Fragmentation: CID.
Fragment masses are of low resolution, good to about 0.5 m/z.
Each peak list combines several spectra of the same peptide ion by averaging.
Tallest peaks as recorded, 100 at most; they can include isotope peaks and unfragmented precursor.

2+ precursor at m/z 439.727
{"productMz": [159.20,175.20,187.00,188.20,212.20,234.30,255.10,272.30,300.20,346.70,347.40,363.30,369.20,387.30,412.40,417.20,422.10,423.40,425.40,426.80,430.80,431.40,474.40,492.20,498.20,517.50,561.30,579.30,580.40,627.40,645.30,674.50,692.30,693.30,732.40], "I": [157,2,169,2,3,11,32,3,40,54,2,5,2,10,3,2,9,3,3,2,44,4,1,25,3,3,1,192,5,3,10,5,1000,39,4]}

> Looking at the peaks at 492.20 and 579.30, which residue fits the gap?
The gap amounts to 87.10; the matching residue is serine (S) at residue mass 87.03.

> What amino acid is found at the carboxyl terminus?
Lysine, symbol K.

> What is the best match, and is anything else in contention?
SVISEESK
Match confidence: 0.99
Other candidates: n/a

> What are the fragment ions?
159.20 (a2), 187.00 (b2), 300.20 (b3), 346.70 (y6^2+), 430.80 (prec-H2O^2+), 492.20 (y4), 579.30 (y5), 580.40 (y5 iso1), 692.30 (y6), 693.30 (y6 iso1)

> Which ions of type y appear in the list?
y4, y5 and y6.

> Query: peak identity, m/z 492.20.
The ion observed at m/z 492.20 is y4. It represents the last 4 residues (EESK), charge 1+.

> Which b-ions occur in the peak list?
b2 and b3.

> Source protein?
mRNA export protein mlo3 (mlo3, Q09330), residues 49 to 56.